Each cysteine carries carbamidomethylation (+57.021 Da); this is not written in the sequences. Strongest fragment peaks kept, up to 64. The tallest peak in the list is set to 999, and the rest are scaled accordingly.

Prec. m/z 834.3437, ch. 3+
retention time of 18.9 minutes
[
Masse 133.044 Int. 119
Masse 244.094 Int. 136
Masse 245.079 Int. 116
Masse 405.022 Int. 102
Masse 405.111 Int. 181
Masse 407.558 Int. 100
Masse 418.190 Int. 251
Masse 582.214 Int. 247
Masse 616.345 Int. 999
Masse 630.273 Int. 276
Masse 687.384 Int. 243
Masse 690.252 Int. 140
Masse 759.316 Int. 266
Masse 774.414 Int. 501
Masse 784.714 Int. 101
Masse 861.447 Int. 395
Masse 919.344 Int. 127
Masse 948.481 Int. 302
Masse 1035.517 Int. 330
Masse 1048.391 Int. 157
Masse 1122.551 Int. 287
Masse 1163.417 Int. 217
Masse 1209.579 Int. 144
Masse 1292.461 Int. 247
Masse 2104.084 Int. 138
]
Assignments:
616.345 → y6
687.384 → y7 +A
774.414 → y8 +S
861.447 → y9 +S
948.481 → y10 +S
1035.517 → y11 +S
1122.551 → y12 +S
1209.579 → y13 +S
418.190 → b3 +RCT
630.273 → b5 +PD
759.316 → b6 +E
919.344 → b7 +C
1048.391 → b8 +E
1163.417 → b9 +D
582.214 → b9^2
1292.461 → b10 +E
690.252 → b11^2 +S
245.079 → internal-DE
405.111 → internal-DEC
133.044 → imm. C(cam)
Proposed peptides:
#1 RCTPDECEDESSSSSSAPATATR | 0.99
Formula: C94H153N31O45S2; Calculated monoisotopic mass: 2500.0078 Da; Backbone bonds with an ion: 14 of 22; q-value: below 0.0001; Protein: Mediator of RNA polymerase II transcription subunit 14 (LOC113492725, A0A7E5VD27); Location: 548-570; Observed mass: 2500.009 Da; Residues the ladder does not order: R1-T3, P4-D5, P18-R23

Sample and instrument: Sample organism: Trichoplusia ni. Experimental condition: strain: High Five cells; material: purified recombinant human UBR4/KCMF1/CALM1 complex with copurified insect proteins; extract: HisTrap affinity and size-exclusion purification. Cleavage enzyme: trypsin. Tandem mass spectra were obtained on Orbitrap Exploris 480 by means of HCD fragmentation.